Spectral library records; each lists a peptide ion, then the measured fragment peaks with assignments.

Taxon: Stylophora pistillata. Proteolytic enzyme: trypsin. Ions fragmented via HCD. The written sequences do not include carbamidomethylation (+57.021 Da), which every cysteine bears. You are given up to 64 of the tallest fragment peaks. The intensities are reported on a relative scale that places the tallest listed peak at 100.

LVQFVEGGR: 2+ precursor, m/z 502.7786
120.081 14 imm F
126.946 4
129.102 17
130.066 2
130.086 12
136.076 9
143.117 4
147.112 28
158.092 2 y_1-NH3
159.091 7
171.113 3
173.127 3
175.119 17 y_1
185.164 90 a_2
189.086 8
200.140 2 int. VQ-CO
201.123 4 int. VE-CO
213.159 31 b_2
215.139 3
217.081 9
218.149 3
228.134 8 int. VQ
229.118 10 int. VE
230.129 3
231.112 8
244.165 3
246.180 4
248.139 4 int. QF-CO
272.138 3 y_3-NH3
276.133 5 int. QF
285.155 4
288.117 8
288.201 4
289.160 36 y_3
299.059 3
303.370 4
341.216 13 b_3
358.175 7
375.202 3 int. VQF
387.696 52 y_7-H2O²⁺
400.192 3 y_4-H2O
418.203 38 y_4
472.322 4
499.293 3
517.269 44 y_5
555.361 3
576.303 4
619.359 10
664.340 86 y_6
725.461 10
762.381 3
774.384 12 y_7-H2O
775.373 30 y_7-NH3
776.365 8
777.384 4
789.457 5
792.396 100 y_7
891.460 15 y_8
Assignment confidence: confident

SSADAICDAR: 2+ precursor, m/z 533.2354
127.195 8
127.205 6
129.066 9
129.102 17
136.076 5
141.066 5 int. SA-H2O
147.077 49 a_2
147.113 7
157.061 36 b_2-H2O
159.077 18 int. SA
175.071 43 b_2
175.119 23 y_1
181.097 7
187.071 15 int. AD
199.107 5
209.092 19
217.081 5
228.098 41 b_3-H2O
233.127 9
239.094 9
246.156 88 y_2
258.109 19 int. ADA
274.103 19 int. SAD
288.081 7
303.379 26
325.186 6
343.124 14 b_4-H2O
357.179 5
361.134 16 b_4
361.182 8 y_3
366.189 5
370.207 8
387.154 5
405.514 5
414.161 15 b_5-H2O
432.174 8 b_5
471.258 7
500.773 5
521.215 90 y_4
634.298 87 y_5
680.375 8
705.334 100 y_6
731.366 15
820.363 100 y_7
835.442 9
891.403 77 y_8
978.437 5 y_9
Assignment confidence: confident

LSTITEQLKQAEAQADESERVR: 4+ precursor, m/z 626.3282
120.081 74
129.102 100
136.076 70
138.055 32
141.102 22
147.113 29
157.133 44
169.097 56
169.133 26
173.129 71 a_2
175.119 31 y_1
185.128 36
187.144 45
197.129 41
201.123 53 b_2
202.053 21
203.103 77
215.139 35
219.079 22
231.097 90
244.166 33
284.161 83 b_3-H2O
303.176 26
303.430 27
316.187 33 int. TIT
373.207 35
388.205 28 y_6²⁺
416.261 25
438.171 20
529.346 23
571.791 27 y_10-H2O²⁺
572.042 25
580.787 25 y_10²⁺
600.384 56
601.367 37
620.311 27
643.326 20
680.828 32 y_12²⁺
696.683 86 y_18³⁺
699.457 51
700.447 20
734.372 43 y_19³⁺
744.857 45 y_13²⁺
762.385 28
765.399 28
768.056 72 y_20³⁺
785.402 23
791.391 20
797.068 35 y_21³⁺
797.405 57 y_21³⁺ 13C
805.454 39
808.898 32 y_14²⁺
814.910 20
815.414 23
820.941 32
829.435 21
865.435 26 y_15²⁺
902.954 24
929.967 24
968.508 77
1021.556 34
1044.523 36 y_18²⁺
1045.012 27
1136.596 49
Assignment confidence: confident

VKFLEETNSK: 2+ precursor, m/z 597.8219
120.081 4 imm F
129.102 100 y_1-H2O
130.087 3 y_1-NH3
136.076 5
147.113 5 y_1
173.128 6
175.119 2
183.148 3
185.165 3
199.180 4
200.139 2
201.123 2
211.144 3 b_2-NH3
213.161 2
227.176 4
228.134 2
228.170 18 b_2
230.114 2
231.149 2
232.075 3
233.165 2 int. FL-CO
234.145 3 y_2
235.143 2
244.166 4
261.160 2 int. FL
263.139 2
304.166 7
348.188 5 y_3
357.227 2 b_3-H2O
375.239 8 b_3
417.251 5
449.236 7 y_4
468.173 2
488.222 2
515.258 4
539.774 3 y_9-NH3²⁺
548.287 20 y_9²⁺
560.266 2 y_5-H2O
561.343 2
578.278 9 y_5
588.288 2
588.796 3
589.308 2 parent-NH3²⁺
620.291 2
630.287 2
689.305 3 y_6-H2O
701.324 2
702.328 2
707.316 15 y_6
708.413 2
802.394 2 y_7-H2O
803.376 2 y_7-NH3
804.347 3
820.405 26 y_7
860.486 2
865.383 3
868.334 4
903.401 2
949.463 4 y_8-H2O
950.452 5 y_8-NH3
962.498 2
967.473 81 y_8
983.394 2
1095.557 2
Assignment confidence: confident

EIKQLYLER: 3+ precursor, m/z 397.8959
120.081 16
126.930 2
126.939 2
129.066 1
129.102 27
130.086 4
136.076 100 imm Y
143.118 2
147.113 7
157.134 2
158.093 3 y_1-NH3
159.092 2
175.119 35 y_1
197.129 9
199.180 58
213.160 2
215.139 10 a_2
222.125 1
227.148 2
227.175 19
235.107 5
240.135 2
243.132 3 b_2
249.159 4
249.635 4
260.106 6
269.124 5
275.173 3
286.149 3 y_2-H2O
287.134 3 y_2-NH3
303.383 4
304.161 25 y_2
310.175 19
324.105 1
325.223 3
353.218 12 b_3-H2O
370.246 6 int. IKQ
373.191 2
382.207 3
400.223 3 y_3-NH3
401.212 1
417.245 76 y_3
436.272 1
463.264 10
464.258 6
466.301 2
470.205 16
477.246 2
481.279 18 b_4-H2O
482.273 5
483.327 2 int. IKQL
498.266 6
499.287 4 b_4
533.294 2
549.338 2
566.370 2
569.277 63
576.345 3
577.332 8
580.310 28 y_4
594.361 16 b_5-H2O
682.359 28
693.386 4 y_5
821.451 2 y_6
Assignment confidence: confident